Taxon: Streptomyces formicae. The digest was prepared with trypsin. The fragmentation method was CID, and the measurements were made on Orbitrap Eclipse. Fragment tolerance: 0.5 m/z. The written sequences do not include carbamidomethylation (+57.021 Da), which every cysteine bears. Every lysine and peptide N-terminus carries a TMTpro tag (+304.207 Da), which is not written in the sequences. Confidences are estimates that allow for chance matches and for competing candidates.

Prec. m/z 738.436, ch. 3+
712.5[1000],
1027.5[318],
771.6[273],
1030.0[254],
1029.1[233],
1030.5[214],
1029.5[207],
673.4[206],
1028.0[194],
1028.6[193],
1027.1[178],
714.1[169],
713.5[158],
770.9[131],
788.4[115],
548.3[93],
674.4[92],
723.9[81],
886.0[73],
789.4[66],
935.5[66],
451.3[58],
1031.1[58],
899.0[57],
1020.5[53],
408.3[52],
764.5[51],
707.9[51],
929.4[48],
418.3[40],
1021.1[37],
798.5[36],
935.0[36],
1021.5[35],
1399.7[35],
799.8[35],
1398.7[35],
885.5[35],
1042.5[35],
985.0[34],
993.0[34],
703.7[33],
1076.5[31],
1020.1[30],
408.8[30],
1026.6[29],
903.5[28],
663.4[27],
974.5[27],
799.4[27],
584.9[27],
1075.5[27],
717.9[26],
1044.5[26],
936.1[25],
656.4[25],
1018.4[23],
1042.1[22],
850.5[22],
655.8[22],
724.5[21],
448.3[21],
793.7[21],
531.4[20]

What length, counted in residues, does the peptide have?
The peptide has 18 residues.

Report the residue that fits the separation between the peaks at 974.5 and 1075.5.
The gap equals 101.0 and corresponds to threonine (T), which has a residue mass of 101.0.

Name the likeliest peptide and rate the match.
#1 LIQRPIITADDGTAVVAR (99%)

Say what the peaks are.
673.4 y7, 770.9 b11²⁺, 788.4 y8, 674.4 y7 iso1, 789.4 y8 iso1, 418.3 b1, 798.5 b4-NH3, 935.0 b15²⁺, 1399.7 y14 iso1, 1398.7 y14, 1020.1 b17²⁺, 903.5 y9, 974.5 y10, 1075.5 y11, 531.4 b2

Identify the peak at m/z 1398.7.
Peak at m/z 1398.7, assigned y14: the last 14 residues (PIITADDGTAVVAR), charge 1+.

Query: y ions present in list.
y7, y8, y9, y10, y11 and y14.